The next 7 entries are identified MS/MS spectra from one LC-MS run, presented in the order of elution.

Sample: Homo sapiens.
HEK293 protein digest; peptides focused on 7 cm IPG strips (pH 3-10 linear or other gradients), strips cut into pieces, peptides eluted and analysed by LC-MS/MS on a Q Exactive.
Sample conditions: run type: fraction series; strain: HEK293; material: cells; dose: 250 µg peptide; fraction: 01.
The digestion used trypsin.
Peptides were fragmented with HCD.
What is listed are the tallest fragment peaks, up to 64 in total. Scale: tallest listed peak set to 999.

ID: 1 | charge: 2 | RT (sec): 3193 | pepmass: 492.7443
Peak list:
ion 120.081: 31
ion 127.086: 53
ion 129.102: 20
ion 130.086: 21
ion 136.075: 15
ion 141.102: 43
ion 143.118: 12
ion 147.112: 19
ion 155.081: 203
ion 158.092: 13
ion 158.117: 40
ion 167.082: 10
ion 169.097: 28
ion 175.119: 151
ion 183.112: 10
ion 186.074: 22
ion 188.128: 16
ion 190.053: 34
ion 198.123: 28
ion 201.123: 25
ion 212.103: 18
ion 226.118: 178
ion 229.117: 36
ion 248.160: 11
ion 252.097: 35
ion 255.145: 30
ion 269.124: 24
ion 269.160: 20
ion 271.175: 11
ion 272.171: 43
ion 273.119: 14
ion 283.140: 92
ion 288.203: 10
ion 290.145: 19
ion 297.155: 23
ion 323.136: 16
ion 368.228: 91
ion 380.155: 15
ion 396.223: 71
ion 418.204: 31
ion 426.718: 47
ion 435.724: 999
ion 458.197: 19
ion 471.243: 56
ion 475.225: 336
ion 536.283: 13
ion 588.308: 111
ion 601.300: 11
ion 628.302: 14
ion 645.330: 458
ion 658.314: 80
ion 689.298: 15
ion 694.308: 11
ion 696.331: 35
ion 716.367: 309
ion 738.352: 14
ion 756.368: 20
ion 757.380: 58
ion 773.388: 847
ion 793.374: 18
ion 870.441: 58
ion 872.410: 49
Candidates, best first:
  [Carbamyl]-APGAGLGQDR, probability 99%
Formula: C39H65N15O15 | Error: -4.5 ppm | Intensity explained: 79% | Species: Homo sapiens
Explained peaks:
127.09 internal-PG-CO
155.08 internal-PG
158.09 y1-NH3
175.12 y1
212.10 b2
226.12 internal-PGA
269.12 b3
273.12 y2-NH3
283.14 internal-PGAG
290.15 y2
396.22 internal-PGAGL
418.20 y3
426.72 y9-H2O 2+
435.72 y9 2+
458.20 y4-NH3
475.23 y4
588.31 y5
628.30 y6-NH3
645.33 y6
716.37 y7
756.37 y8-NH3
773.39 y8
870.44 y9

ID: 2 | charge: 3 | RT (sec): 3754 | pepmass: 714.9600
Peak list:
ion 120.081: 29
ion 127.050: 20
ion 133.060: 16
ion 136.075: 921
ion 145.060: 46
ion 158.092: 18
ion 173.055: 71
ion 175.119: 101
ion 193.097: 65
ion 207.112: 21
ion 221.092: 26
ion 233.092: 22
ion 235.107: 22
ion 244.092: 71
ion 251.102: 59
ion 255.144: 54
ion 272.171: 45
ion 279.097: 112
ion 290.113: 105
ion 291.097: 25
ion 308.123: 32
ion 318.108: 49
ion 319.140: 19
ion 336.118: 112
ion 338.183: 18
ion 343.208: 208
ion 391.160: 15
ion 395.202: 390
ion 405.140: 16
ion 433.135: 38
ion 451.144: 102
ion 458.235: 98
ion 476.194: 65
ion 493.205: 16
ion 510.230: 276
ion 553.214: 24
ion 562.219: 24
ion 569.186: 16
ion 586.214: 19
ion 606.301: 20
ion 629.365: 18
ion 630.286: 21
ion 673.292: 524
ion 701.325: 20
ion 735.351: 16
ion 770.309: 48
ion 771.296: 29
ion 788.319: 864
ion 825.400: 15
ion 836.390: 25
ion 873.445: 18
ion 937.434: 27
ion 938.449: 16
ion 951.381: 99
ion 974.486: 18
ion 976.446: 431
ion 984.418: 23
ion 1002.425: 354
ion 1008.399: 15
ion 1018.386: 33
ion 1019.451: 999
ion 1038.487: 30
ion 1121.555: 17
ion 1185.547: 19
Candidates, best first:
  [Carbamyl]-DAEDAVYGRDGYDYDGYR, probability 99%
Formula: C91H123N25O36 | Error: +0.9 ppm | Intensity explained: 62% | Species: Homo sapiens
Explained peaks:
136.08 Imm-Y
145.06 internal-DG-CO
158.09 y1-NH3
173.06 internal-DG
175.12 y1
193.10 internal-YG-CO
221.09 internal-YG
251.10 internal-YD-CO
279.10 internal-YD
336.12 internal-DGY
338.18 y2
395.20 y3
451.14 internal-DGYD
476.19 y7 2+
493.21 y4-NH3
510.23 y4
553.21 y9-H2O 2+
562.22 y9 2+
673.29 y5
770.31 y6-H2O
771.30 y6-NH3
788.32 y6
951.38 y7
1002.43 b9-H2O
1008.40 y8

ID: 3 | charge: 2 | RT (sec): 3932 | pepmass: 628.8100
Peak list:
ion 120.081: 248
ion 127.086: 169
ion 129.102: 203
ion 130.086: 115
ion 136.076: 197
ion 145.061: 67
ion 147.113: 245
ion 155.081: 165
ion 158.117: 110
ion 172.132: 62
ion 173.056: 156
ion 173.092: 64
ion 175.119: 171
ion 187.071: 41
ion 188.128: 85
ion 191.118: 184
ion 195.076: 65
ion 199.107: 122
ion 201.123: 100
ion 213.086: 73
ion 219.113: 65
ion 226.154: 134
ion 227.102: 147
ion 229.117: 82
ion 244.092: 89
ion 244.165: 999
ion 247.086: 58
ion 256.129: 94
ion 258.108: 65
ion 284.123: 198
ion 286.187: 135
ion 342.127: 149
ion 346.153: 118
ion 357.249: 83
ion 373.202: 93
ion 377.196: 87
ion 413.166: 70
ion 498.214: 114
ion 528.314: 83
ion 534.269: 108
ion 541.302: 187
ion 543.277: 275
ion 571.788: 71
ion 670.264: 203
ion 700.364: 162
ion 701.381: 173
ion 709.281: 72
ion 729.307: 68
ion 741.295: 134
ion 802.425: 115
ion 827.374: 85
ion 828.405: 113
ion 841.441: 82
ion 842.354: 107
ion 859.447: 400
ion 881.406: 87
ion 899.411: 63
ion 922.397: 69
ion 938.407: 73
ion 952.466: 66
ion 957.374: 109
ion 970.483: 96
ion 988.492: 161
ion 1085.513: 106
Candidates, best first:
  [Carbamyl]-AGPEGTSQEIPK, probability 99%
Formula: C52H85N15O21 | Error: +0.8 ppm | Intensity explained: 40% | Species: Homo sapiens
Explained peaks:
129.10 y1-H2O
130.09 y1-NH3
147.11 y1
226.15 y2-H2O
244.17 y2
284.12 internal-GPE
357.25 y3
534.27 y10-H2O 2+
543.28 y10 2+
571.79 y11 2+
701.38 y6
802.43 y7
841.44 y8-H2O
859.45 y8
970.48 y9-H2O
988.49 y9

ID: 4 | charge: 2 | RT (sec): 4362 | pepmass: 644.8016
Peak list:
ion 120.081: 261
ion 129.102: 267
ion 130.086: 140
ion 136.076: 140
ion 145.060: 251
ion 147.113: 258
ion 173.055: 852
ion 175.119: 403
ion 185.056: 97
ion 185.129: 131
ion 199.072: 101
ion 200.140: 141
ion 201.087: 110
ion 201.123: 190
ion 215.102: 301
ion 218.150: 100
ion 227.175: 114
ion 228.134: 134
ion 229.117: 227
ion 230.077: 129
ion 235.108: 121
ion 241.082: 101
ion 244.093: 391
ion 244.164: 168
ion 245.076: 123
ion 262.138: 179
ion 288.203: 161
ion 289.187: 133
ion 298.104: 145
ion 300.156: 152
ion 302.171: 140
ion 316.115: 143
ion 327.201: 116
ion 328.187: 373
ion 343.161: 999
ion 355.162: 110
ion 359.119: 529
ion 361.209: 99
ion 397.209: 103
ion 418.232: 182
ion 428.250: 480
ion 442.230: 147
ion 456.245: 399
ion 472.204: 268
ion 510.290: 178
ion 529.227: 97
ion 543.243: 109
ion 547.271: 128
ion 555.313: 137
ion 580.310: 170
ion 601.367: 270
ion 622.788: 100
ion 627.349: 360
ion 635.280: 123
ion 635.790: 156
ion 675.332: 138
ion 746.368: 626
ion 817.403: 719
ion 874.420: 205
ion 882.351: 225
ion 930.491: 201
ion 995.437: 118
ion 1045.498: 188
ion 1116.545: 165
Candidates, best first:
  [Carbamyl]-EADLAAQEEAAK, probability 99%
Formula: C52H85N15O23 | Error: -4.4 ppm | Intensity explained: 41% | Species: Homo sapiens
Explained peaks:
129.10 y1-H2O
130.09 y1-NH3
145.06 a1
147.11 y1
173.06 b1
200.14 y2-H2O
201.12 y2-NH3
218.15 y2
244.09 b2
289.19 y3
300.16 internal-ADL
359.12 b3
418.23 y4
472.20 b4
543.24 b5
547.27 y5
675.33 y6
746.37 y7
817.40 y8
930.49 y9
1116.55 y11

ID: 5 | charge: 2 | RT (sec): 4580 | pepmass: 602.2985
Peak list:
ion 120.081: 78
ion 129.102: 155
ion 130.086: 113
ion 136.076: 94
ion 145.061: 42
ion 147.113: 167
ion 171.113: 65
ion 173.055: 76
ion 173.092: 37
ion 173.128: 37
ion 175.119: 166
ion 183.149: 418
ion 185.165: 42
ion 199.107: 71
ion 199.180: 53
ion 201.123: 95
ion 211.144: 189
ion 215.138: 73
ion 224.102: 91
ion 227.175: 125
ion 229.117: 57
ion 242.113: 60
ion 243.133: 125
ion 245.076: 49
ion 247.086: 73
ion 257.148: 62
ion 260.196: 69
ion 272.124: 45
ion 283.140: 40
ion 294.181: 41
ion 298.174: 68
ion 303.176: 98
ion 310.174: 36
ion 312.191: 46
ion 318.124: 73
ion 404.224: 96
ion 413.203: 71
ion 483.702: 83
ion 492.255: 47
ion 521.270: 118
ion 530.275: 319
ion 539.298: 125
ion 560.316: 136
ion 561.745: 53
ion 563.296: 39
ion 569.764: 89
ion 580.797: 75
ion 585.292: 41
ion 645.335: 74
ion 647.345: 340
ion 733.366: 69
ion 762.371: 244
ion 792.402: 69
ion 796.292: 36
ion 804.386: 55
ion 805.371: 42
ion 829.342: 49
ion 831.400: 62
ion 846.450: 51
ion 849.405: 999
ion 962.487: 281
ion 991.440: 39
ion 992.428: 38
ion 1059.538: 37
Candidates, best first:
  [Carbamyl]-TPLSDSGVTQR, probability 99%
Formula: C48H82N16O20 | Error: -5.5 ppm | Intensity explained: 57% | Species: Homo sapiens
Explained peaks:
145.06 b1
173.13 internal-LS-CO
175.12 y1
183.15 internal-PL-CO
201.12 internal-LS
211.14 internal-PL
224.10 b2-H2O
242.11 b2
298.17 internal-PLS
303.18 y2
404.22 y3
413.20 internal-PLSD
521.27 y10-H2O 2+
530.28 y10 2+
560.32 y5
647.35 y6
762.37 y7
831.40 y8-H2O
849.41 y8
962.49 y9
1059.54 y10

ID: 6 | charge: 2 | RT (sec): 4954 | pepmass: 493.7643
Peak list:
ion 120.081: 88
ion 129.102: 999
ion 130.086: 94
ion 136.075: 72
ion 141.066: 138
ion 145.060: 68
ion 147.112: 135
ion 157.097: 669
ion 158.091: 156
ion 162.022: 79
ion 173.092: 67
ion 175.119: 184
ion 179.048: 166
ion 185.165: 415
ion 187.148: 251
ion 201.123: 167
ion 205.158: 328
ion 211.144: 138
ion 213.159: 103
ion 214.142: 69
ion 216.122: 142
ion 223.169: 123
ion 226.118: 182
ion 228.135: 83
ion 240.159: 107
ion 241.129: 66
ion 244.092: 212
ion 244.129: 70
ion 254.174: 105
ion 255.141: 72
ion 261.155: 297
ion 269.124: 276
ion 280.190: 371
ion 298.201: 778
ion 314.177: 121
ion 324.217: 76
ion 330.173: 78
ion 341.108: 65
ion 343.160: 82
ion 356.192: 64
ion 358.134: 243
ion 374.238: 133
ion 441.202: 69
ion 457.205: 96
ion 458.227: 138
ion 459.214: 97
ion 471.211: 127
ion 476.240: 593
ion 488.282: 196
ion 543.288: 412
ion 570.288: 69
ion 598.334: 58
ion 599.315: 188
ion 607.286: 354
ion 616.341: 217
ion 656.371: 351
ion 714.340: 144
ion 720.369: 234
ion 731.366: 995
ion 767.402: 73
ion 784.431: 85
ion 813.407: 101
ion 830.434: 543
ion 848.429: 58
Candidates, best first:
  [Carbamyl]-LVDQNLNK, probability 99%
Formula: C41H71N13O15 | Error: -5.3 ppm | Intensity explained: 40% | Species: Homo sapiens
Explained peaks:
129.10 a1
130.09 y1-NH3
147.11 y1
157.10 b1
244.13 y2-NH3
261.16 y2
343.16 internal-VDQ
356.19 internal-QNL
358.13 internal-DQN
374.24 y3
457.21 internal-VDQN
488.28 y4
599.32 y5-NH3
616.34 y5
714.34 y6-NH3
731.37 y6
813.41 y7-NH3
830.43 y7

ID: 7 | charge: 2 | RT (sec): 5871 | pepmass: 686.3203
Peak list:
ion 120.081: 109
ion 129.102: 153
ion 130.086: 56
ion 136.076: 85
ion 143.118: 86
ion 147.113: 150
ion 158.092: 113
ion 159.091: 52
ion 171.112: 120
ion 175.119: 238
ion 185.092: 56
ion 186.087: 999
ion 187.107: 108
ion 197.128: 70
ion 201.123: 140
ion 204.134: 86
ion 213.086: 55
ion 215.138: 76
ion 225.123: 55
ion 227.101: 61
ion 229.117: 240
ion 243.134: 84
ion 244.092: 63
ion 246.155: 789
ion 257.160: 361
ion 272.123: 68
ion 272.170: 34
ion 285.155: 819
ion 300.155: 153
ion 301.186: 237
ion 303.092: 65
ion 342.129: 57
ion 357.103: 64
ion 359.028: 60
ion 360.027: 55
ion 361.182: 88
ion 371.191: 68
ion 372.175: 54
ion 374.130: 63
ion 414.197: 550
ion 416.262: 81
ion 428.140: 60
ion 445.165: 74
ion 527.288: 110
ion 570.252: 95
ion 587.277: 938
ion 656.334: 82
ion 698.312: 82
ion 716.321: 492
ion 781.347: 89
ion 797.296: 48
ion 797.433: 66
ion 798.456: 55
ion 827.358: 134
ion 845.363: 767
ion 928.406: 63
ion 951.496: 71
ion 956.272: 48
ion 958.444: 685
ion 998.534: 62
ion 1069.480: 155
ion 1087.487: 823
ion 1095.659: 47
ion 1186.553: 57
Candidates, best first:
  [Carbamyl]-AAVELEEPEDAR, probability 99%
Formula: C56H90N16O24 | Error: -3.9 ppm | Intensity explained: 77% | Species: Homo sapiens
Explained peaks:
143.12 internal-AV-CO
158.09 a2
171.11 internal-AV
175.12 y1
186.09 b2
201.12 internal-VE-CO
215.14 internal-EL-CO
225.12 internal-EL-H2O
227.10 internal-EP
229.12 internal-VE
243.13 internal-EL
246.16 y2
257.16 a3
285.16 b3
300.16 internal-AVE
342.13 internal-PED
361.18 y3
372.18 internal-ELE
414.20 b4
570.25 y5-NH3
587.28 y5
698.31 y6-H2O
716.32 y6
827.36 y7-H2O
845.36 y7
958.44 y8
1069.48 y9-H2O
1087.49 y9
1186.55 y10